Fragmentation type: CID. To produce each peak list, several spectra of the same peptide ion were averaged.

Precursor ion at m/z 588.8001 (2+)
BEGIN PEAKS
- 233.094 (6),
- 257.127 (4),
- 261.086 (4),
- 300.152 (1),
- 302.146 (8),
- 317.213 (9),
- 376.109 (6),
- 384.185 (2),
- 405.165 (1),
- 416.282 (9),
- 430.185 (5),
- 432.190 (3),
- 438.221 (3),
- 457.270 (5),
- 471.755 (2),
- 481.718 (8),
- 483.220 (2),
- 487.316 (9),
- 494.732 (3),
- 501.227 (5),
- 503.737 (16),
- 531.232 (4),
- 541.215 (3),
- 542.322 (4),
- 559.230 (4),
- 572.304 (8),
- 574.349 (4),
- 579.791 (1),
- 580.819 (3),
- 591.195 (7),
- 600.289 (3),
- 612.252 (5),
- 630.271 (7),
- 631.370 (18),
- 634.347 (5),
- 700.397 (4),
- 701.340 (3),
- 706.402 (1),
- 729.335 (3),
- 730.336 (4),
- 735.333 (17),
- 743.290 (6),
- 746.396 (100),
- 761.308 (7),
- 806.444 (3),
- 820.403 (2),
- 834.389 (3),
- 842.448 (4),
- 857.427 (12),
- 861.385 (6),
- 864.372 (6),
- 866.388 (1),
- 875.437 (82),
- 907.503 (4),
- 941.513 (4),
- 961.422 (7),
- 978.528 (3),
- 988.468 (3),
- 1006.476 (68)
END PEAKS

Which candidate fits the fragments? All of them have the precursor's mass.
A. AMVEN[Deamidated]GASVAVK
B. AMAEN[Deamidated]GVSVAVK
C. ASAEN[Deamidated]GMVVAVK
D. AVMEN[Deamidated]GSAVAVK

D
Looking at matched b and y ions, we get 9 for A, 3 for B, 3 for C and 12 for D.

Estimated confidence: near certain, 99%
Ions assigned:
233.094 int. ME-CO
261.086 int. ME
302.146 b3+
317.213 y3+
376.109 int. MEN[Deamidated]
416.282 y4+
438.221 y9++
487.316 y5+
494.732 y10-H2O++
503.737 y10++
574.349 y6+
579.791 parent-H2O++
631.370 y7+
743.290 b8-H2O+
746.396 y8+
761.308 b8+
857.427 y9-H2O+
875.437 y9+
988.468 y10-H2O+
1006.476 y10+